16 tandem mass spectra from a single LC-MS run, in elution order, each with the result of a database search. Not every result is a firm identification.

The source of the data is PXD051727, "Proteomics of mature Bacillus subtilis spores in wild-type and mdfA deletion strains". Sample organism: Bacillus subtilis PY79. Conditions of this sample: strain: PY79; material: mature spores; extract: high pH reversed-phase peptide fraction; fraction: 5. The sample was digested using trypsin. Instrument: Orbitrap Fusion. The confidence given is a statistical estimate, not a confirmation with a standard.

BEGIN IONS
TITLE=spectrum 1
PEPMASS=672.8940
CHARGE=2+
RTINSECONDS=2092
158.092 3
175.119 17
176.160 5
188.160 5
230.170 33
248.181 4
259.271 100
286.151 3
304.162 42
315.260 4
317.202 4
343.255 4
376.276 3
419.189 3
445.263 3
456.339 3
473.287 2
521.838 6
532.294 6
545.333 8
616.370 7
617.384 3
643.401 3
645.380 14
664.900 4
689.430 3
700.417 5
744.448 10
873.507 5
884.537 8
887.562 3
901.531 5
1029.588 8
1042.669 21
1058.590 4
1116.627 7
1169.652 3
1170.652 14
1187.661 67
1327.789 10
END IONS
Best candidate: [+229.1629]-SQSLVQQGIR
Confidence: 0.99
Ions assigned: 158.09: y1-NH3, 175.12: y1, 230.17: intact tag, 317.20: b1, 445.26: b2, 473.29: y4, 532.29: b3, 617.38: a4, 645.38: b4, 700.42: y6, 744.45: b5

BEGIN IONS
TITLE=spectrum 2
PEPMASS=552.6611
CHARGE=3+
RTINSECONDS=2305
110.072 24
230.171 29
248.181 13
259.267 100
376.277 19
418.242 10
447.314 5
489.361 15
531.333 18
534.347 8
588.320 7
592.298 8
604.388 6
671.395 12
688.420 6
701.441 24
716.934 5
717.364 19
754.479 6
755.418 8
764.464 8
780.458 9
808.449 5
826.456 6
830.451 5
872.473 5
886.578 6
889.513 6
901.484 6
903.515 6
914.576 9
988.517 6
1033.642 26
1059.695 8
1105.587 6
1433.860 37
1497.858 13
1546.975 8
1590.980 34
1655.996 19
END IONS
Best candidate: [+229.1629]-K[+229.1629]TPEFM[+15.9949]AK[+229.1629] selected as M+1
Confidence: 0.50
Ions assigned: 230.17: intact tag, 376.28: y1, 447.31: y2, 531.33: b5^2+, 886.58: a4, 903.52: y6-CH4SO, 914.58: b4

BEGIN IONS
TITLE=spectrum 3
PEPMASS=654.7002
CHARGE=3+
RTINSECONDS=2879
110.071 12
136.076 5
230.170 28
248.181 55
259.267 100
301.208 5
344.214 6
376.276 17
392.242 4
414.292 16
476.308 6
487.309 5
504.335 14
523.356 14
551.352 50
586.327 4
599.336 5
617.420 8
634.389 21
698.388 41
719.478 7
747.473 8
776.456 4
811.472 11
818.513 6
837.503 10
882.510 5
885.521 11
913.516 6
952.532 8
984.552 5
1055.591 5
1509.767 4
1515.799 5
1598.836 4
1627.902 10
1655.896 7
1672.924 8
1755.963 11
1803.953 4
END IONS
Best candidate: [+229.1629]-ALHM[+15.9949]LAQN[+0.9840]GYIQK[+229.1629]
Confidence: 0.99
Ions assigned: 110.07: H immonium, 136.08: Y immonium, 230.17: intact tag, 301.21: b1, 376.28: y1, 414.29: b2, 487.31: y2-NH3, 504.34: y2, 523.36: a3, 551.35: b3, 617.42: y3, 634.39: b4-CH4SO, 698.39: b4, 747.47: b5-CH4SO, 811.47: b5, 818.51: b6-CH4SO, 837.50: y5, 882.51: b6, 952.53: y6

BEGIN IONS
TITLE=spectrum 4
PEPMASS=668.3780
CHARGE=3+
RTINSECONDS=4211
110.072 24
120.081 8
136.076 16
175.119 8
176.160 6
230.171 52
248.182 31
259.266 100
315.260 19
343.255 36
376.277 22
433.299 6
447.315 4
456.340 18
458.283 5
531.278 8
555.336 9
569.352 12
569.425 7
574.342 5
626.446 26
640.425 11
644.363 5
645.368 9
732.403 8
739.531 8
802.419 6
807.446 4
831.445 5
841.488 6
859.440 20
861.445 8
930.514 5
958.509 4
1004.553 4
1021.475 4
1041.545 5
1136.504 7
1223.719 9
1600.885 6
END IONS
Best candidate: [+229.1629]-IIIGLQNC[+57.0215]ESQLTQR selected as M+1
Confidence: 0.55
Alternatives: [+229.1629]-IIIGLQN[+0.9840]C[+57.0215]ESQLTQR, probability 0.35
Ions assigned, assuming the first: 175.12: y1, 230.17: intact tag, 315.26: a1, 343.26: b1, 456.34: b2, 569.43: b3, 626.45: b4, 645.37: y5, 732.40: y6, 739.53: b5, 861.45: y7, 1021.48: y8

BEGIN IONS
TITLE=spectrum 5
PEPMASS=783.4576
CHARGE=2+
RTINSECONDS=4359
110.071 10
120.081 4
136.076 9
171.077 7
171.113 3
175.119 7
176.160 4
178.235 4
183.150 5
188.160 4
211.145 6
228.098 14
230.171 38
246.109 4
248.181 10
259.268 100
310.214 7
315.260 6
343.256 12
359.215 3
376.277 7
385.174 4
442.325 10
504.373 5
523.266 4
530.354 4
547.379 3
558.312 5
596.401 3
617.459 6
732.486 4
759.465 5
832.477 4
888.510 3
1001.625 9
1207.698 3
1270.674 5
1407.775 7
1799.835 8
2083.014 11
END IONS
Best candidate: [+229.1629]-EAGAITTFIGTVR selected as M+1
Confidence: 0.40
Alternatives: [+229.1629]-ISAPFSEDIK[+229.1629] selected as M+1, probability 0.10
Ions assigned, assuming the first: 120.08: F immonium, 175.12: y1, 230.17: intact tag, 359.22: b1, 558.31: b4

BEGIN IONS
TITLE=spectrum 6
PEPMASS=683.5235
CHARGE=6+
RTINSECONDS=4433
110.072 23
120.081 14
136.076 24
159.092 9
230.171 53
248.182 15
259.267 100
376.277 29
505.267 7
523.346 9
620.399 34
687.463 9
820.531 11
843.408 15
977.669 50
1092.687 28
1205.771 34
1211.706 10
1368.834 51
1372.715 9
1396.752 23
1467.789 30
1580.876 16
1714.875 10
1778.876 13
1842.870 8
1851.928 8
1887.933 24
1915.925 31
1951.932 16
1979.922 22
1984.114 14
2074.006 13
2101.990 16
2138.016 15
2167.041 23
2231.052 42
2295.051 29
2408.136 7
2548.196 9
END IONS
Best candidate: [+229.1629]-EIEADK[+229.1629]HDAIILNFANPDMVGHSGM[+15.9949]VEPTIK[+229.1629] selected as M+1
Confidence: 0.20
Alternatives: [+229.1629]-EIEADK[+229.1629]HDAIILN[+0.9840]FANPDM[+15.9949]VGHSGMVEPTIK[+229.1629], probability 0.15; [+229.1629]-EIEADK[+229.1629]HDAIILNFAN[+0.9840]PDM[+15.9949]VGHSGMVEPTIK[+229.1629], probability 0.15; [+229.1629]-EIEADK[+229.1629]HDAIILNFANPDM[+15.9949]VGHSGMVEPTIK[+229.1629] selected as M+1, probability 0.10
Ions assigned, assuming the first: 110.07: H immonium, 120.08: F immonium, 230.17: intact tag, 376.28: y1, 687.46: y4, 1396.75: b8, 1467.79: b9, 1580.88: b10, 1851.93: b30-NH3^2+

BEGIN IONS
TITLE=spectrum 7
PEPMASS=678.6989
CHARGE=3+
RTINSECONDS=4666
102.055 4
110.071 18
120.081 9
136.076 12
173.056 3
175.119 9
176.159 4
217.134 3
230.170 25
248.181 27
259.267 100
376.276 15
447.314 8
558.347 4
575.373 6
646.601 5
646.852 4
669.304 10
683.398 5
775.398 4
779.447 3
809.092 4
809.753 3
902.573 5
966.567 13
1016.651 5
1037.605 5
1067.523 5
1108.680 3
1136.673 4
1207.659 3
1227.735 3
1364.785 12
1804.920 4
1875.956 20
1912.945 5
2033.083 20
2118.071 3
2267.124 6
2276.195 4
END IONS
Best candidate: [+229.1629]-TYK[+229.1629]DAVIDFMSER selected as M+1
Confidence: 0.85
Ions assigned: 102.06: E immonium, 120.08: F immonium, 136.08: Y immonium, 175.12: y1, 230.17: intact tag, 669.30: y5, 966.57: b4, 1037.61: b5, 1067.52: y9, 1108.68: a6, 1136.67: b6, 1364.79: b8, 2033.08: precursor

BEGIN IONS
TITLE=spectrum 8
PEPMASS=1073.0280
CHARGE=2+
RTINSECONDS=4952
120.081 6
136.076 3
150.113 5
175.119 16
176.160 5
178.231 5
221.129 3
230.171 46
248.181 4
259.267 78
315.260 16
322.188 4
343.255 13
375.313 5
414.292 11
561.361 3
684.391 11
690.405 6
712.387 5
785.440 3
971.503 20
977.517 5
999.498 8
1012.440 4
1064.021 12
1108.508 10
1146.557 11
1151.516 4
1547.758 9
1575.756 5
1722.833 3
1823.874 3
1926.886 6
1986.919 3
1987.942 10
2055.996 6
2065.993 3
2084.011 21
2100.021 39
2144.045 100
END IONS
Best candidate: [+229.1629]-IAFETGEPQSTYFTFR + a sodium ion in place of a proton (+21.982 Da) (site open)
Confidence: 0.90
Ions assigned: 120.08: F immonium, 136.08: Y immonium, 175.12: y1, 230.17: intact tag, 315.26: a1, 322.19: y2, 343.26: b1, 414.29: b2, 561.36: b3, 690.41: b4, 971.50: a7, 999.50: b7, 1064.02: precursor-H2O^2+, 1146.56: y9, 1547.76: a12, 1575.76: b12, 1722.83: b13, 1823.87: b14

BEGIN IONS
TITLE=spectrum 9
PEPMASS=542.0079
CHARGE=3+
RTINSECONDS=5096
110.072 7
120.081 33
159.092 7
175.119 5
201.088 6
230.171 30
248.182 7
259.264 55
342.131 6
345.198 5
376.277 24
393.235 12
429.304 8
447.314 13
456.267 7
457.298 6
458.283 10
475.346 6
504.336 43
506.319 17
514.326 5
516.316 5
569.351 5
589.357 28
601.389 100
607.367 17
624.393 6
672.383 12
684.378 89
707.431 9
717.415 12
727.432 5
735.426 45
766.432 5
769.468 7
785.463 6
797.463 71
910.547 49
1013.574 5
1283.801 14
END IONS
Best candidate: [+229.1629]-PEIDILIPGAK[+229.1629]
Confidence: 0.99
Ions assigned: 230.17: intact tag, 376.28: y1, 429.30: y2-H2O, 447.31: y2, 456.27: b2, 504.34: y3, 569.35: b3, 601.39: y4, 684.38: b4, 769.47: a5, 797.46: b5, 910.55: b6

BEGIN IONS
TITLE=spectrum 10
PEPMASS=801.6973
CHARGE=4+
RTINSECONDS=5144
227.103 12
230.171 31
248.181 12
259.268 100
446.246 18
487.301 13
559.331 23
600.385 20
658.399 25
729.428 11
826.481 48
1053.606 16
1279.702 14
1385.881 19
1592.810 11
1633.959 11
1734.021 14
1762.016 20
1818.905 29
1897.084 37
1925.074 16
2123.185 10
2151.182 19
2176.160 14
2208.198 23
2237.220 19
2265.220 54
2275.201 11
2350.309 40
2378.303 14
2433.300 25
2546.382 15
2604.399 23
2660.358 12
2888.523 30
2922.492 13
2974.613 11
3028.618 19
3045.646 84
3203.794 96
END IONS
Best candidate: [+229.1629]-SEIVISAVK[+229.1629]PEQYPEGGLPEIALAGR plus a sodium ion in place of a proton (+21.982 Da), site not determined
Confidence: 0.90
Ions assigned: 227.10: PE internal, 230.17: intact tag, 446.25: b2, 487.30: y5, 559.33: b3, 600.39: y6, 658.40: b4, 729.43: y7, 826.48: y8, 1053.61: y11, 1279.70: y13, 1385.88: b9, 1633.96: b11, 1734.02: a12, 1762.02: b12, 1818.91: y17, 1897.08: a13, 1925.07: b13, 2123.19: a15, 2151.18: b15, 2176.16: y18, 2208.20: b16, 2237.22: a17, 2265.22: b17, 2350.31: a18, 2378.30: b18, 2433.30: y21, 2546.38: y22, 2604.40: b20, 3203.79: precursor

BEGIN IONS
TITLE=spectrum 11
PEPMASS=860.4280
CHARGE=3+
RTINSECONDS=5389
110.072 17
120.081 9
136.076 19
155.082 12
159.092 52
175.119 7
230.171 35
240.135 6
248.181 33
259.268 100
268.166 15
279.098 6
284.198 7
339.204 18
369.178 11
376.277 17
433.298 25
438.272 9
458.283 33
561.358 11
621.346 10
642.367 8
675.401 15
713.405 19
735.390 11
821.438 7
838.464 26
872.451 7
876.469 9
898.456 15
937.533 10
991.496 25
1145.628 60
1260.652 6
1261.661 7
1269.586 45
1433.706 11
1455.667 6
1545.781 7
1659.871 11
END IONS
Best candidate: [+229.1629]-IDPSAYDYDWWVYNQGK[+229.1629] selected as M+1
Confidence: 0.99
Ions assigned: 136.08: Y immonium, 159.09: W immonium, 230.17: intact tag, 279.10: YD internal, 376.28: y1, 433.30: y2, 458.28: b2, 561.36: y3, 642.37: b4, 675.40: y4, 713.41: b5, 821.44: y5-NH3, 838.46: y5, 876.47: b6, 937.53: y6, 991.50: b7, 1269.59: b9, 1455.67: b10

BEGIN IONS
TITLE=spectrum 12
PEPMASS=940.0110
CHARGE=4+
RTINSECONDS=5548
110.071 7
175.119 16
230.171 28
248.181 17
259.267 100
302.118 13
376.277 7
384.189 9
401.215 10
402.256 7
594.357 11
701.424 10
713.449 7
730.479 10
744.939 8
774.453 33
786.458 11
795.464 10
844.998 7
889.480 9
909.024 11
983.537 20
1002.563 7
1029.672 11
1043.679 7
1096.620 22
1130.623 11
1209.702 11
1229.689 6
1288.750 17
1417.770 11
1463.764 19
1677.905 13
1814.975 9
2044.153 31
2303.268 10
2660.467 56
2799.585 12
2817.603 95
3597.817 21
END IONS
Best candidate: [+229.1629]-QLTSVQGGLLIQDLDMHGFDDAEISIPTK[+229.1629]R selected as M+1
Confidence: 0.60
Ions assigned: 110.07: H immonium, 175.12: y1, 230.17: intact tag, 713.45: y4-NH3, 730.48: y4, 983.54: b8-NH3, 1043.68: y7, 1096.62: b9-NH3, 1209.70: b10-NH3, 1677.91: y13, 1814.98: y14

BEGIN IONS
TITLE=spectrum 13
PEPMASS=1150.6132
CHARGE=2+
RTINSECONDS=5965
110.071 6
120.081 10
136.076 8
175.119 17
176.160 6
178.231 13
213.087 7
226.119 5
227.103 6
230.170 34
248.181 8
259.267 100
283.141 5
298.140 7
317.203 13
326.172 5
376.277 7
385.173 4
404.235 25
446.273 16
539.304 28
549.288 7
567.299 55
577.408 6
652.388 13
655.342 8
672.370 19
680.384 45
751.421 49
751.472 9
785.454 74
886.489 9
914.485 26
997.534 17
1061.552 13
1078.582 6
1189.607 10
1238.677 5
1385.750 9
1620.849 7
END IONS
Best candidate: [+229.1629]-SSYIAYFQLPDIPEASLR selected as M+1
Confidence: 0.99
Ions assigned: 120.08: F immonium, 136.08: Y immonium, 175.12: y1, 213.09: PD internal, 227.10: PE internal, 230.17: intact tag, 298.14: PEA internal, 317.20: b1, 326.17: LPD internal, 385.17: PEAS internal, 404.24: b2, 446.27: y4, 539.30: a3, 549.29: b3-H2O, 567.30: b3, 652.39: a4, 655.34: y6-NH3, 672.37: y6, 680.38: b4, 751.42: b5, 785.45: y7, 886.49: a6, 914.49: b6, 997.53: y9, 1061.55: b7, 1189.61: b8, 1238.68: y11, 1385.75: y12

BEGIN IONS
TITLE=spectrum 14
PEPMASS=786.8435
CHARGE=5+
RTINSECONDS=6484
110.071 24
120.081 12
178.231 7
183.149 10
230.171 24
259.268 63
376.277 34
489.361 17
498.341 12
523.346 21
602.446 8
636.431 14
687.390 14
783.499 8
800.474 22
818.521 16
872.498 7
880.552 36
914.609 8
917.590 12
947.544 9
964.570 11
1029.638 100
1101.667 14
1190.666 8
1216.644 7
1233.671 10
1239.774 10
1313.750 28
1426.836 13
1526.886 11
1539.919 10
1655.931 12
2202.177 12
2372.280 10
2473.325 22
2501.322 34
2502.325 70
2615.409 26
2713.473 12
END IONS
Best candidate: [+229.1629]-VK[+229.1629]VEDPLTGEELPQGEIGEIVVHTPFLFK[+229.1629], carrying a sodium ion in place of a proton (+21.982 Da) at an undetermined site
Confidence: 0.90
Ions assigned: 110.07: H immonium, 120.08: F immonium, 230.17: intact tag, 376.28: y1, 523.35: y2, 636.43: y3, 783.50: y4, 880.55: y5, 914.61: b4, 964.57: y6-NH3, 1029.64: b5, 1239.77: b7, 1526.89: b10, 1655.93: b11, 2202.18: b16, 2372.28: b18, 2473.33: a19, 2501.32: b19, 2502.33: b19 13C, 2713.47: b21

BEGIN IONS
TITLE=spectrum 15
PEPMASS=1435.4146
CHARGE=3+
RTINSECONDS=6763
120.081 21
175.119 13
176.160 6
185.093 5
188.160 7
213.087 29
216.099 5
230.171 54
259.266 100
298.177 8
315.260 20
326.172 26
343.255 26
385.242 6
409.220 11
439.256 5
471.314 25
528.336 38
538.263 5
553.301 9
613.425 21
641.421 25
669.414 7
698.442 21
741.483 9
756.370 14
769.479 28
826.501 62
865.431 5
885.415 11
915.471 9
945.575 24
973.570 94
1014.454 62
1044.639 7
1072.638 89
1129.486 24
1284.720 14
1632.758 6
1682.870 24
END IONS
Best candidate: [+229.1629]-IQGIGAGFVPDILNTEVYDEIFPVK[+229.1629]N[+0.9840]EEAFEYAR selected as M+1
Confidence: 0.85
Ions assigned: 120.08: F immonium, 175.12: y1, 185.09: PD-CO internal, 213.09: PD internal, 216.10: NT internal, 230.17: intact tag, 315.26: a1, 326.17: PDI internal, 343.26: b1, 409.22: y3, 439.26: PDIL internal, 471.31: b2, 528.34: b3, 538.26: y4, 553.30: PDILN internal, 613.43: a4, 641.42: b4, 669.41: PVK[+229.1629]N[+0.9840] internal, 698.44: b5, 741.48: a6, 756.37: y6, 769.48: b6, 826.50: b7, 885.42: y7, 915.47: y13^2+, 945.58: a8, 973.57: b8, 1014.45: y8, 1044.64: a9, 1072.64: b9, 1129.49: y9, 1284.72: b11, 1682.87: y12

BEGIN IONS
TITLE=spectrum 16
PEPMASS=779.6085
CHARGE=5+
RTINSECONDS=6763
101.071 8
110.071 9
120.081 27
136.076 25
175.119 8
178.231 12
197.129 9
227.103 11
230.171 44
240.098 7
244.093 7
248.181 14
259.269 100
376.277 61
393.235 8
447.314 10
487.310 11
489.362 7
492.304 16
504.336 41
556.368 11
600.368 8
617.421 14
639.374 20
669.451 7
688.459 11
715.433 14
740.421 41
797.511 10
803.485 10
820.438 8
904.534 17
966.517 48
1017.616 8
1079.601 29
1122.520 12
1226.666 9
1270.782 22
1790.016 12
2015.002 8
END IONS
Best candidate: [+229.1629]-YVFTPEIFM[+15.9949]YLEEQQVGAGGEIQLTDAIQK[+229.1629] selected as M+2
Confidence: 0.75
Ions assigned: 101.07: Q immonium, 120.08: F immonium, 136.08: Y immonium, 227.10: PE internal, 230.17: intact tag, 244.09: GGE internal, 376.28: y1, 393.24: b1, 487.31: y2-NH3, 492.30: b2, 504.34: y2, 617.42: y3, 639.37: b3, 688.46: y4, 740.42: b4, 803.49: y5, 904.53: y6, 966.52: b6, 1017.62: y7, 1079.60: b7, 1226.67: b8